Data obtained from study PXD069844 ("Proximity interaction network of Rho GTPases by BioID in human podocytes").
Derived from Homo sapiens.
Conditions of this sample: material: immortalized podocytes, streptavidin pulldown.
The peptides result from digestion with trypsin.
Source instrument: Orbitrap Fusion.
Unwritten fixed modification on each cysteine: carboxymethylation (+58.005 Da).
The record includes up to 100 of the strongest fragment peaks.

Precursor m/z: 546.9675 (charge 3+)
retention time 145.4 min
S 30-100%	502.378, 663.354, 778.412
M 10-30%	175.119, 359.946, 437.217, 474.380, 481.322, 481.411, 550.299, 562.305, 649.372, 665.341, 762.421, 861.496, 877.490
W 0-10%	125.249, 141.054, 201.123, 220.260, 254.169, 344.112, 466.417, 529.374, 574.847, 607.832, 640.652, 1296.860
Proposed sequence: LHDAIVEVVTCLLR, probability 0.99
Mods: only the fixed ones; Molecular formula: C72H123N19O22S; Theoretical neutral mass: 1637.8811 Da; Precursor mass error: -0.2 ppm; Bond coverage: 8 of 13; From protein: Dynamin-1-like protein (DNM1L, O00429); Taxon: Homo sapiens; Neutral mass: 1637.881 Da
Fragment annotation:
  175.119 y1
  201.123 int(VT)
  437.217 b4
  550.299 b5
  562.305 y4
  649.372 b6
  663.354 y5
  762.421 y6
  778.412 b7
  861.496 y7
  877.490 b8